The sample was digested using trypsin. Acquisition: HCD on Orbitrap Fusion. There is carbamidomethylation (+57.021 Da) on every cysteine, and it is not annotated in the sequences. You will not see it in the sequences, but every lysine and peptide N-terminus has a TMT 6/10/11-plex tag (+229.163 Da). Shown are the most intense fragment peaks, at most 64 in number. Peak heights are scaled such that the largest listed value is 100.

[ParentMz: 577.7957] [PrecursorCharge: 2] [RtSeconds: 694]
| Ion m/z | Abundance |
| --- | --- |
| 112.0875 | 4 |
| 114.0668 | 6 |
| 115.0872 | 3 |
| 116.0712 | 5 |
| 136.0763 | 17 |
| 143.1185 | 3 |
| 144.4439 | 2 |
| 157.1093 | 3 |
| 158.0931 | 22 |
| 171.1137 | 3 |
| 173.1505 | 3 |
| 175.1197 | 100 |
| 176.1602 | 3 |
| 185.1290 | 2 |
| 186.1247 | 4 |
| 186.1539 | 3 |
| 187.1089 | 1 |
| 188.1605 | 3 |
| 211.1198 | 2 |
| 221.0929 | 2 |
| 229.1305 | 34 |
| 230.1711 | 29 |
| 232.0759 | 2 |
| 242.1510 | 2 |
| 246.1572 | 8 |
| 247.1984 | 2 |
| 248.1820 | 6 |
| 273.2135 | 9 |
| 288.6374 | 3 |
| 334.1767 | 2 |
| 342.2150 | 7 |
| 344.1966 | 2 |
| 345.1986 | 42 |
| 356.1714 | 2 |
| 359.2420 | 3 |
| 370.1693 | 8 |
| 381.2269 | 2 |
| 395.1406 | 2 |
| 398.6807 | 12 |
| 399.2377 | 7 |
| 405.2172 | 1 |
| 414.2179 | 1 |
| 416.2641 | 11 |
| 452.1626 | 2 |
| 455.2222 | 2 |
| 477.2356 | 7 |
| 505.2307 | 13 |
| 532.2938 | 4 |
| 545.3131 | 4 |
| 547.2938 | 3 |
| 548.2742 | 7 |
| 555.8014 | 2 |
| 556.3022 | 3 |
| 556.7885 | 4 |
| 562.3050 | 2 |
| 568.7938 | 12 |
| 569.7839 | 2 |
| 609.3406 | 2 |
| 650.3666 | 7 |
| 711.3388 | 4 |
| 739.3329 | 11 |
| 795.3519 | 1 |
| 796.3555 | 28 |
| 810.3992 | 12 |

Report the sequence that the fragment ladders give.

With a charge of 2+, the precursor at m/z 577.7957 amounts to 1153.577 Da as a neutral molecule.

y series, read from the C-terminus, starting from water plus a proton (19.018):
y1 175.1197: +156.1019 = R
y2 246.1572: +71.0375 = A
y3 359.2420: +113.0848 = L/I
y4 416.2641: +57.0221 = G
y6 650.3666: +234.1025 = possibly A + Y, or F + S, or H + P
y7 810.3992: +160.0326 = C(+57.02)
The gap from the last y ion to the whole peptide (MH+) is 344.18, which corresponds to D with the terminal +229.16

b series (read from the N-terminus; start 1.007, a proton):
b1 345.1986: +344.1913 = D with the terminal +229.16
b2 505.2307: +160.0321 = C(+57.02)
b4 739.3329: +234.1022 = possibly A + Y, or F + S, or H + P
b5 796.3555: +57.0226 = G
Spacing between the final b ion and MH+ minus water: 340.22 = unidentified residues

Sequence with mass gaps: DC[gap 234.1022]GLAR. L stands for leucine or isoleucine, which have the same mass.

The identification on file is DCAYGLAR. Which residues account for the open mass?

Gap 234.1022 -> AY (234.100)
Its calculated mass is 1153.575 Da, and the precursor gives 1153.577.

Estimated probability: 99%
Fragment annotation:
| m/z | ion |
|---|---|
| 112.0875 | immonium R-NH3 |
| 136.0763 | immonium Y |
| 143.1185 | int. GL-CO |
| 157.1093 | y1-H2O |
| 158.0931 | y1-NH3 |
| 171.1137 | int. GL |
| 175.1197 | y1 |
| 185.1290 | int. LA |
| 221.0929 | int. YG |
| 229.1305 | y2-NH3 |
| 230.1711 | cleaved tag |
| 232.0759 | int. CA |
| 242.1510 | int. GLA |
| 246.1572 | y2 |
| 334.1767 | int. YGL |
| 342.2150 | y3-NH3 |
| 345.1986 | b1 |
| 359.2420 | y3 |
| 395.1406 | int. CAY |
| 399.2377 | y4-NH3 |
| 405.2172 | int. AYGL |
| 416.2641 | y4 |
| 452.1626 | int. CAYG |
| 477.2356 | a2 |
| 505.2307 | b2 |
| 548.2742 | a3 |
| 562.3050 | y5-NH3 |
| 568.7938 | prec-H2O²⁺ |
| 650.3666 | y6 |
| 711.3388 | a4 |
| 739.3329 | b4 |
| 796.3555 | b5 |
| 810.3992 | y7 |